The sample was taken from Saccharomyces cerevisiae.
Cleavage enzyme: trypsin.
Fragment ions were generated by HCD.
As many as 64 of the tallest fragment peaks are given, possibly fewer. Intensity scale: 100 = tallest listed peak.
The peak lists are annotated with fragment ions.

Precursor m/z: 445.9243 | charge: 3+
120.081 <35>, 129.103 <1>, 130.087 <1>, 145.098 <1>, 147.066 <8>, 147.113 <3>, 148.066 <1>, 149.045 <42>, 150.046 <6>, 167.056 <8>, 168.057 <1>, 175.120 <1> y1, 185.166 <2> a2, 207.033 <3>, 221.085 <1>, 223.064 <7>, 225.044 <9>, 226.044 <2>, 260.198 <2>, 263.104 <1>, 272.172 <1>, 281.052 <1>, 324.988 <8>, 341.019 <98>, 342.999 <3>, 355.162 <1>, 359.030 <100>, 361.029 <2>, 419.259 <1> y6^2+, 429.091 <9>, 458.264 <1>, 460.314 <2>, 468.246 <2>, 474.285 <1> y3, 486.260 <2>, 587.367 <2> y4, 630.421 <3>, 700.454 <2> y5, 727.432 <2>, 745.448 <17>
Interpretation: IVNN(deam)GHLLWIR (50%); IVN(deam)NGHLLWIR (15%); another sequence or form (35%)
The peaks do not settle the modification site.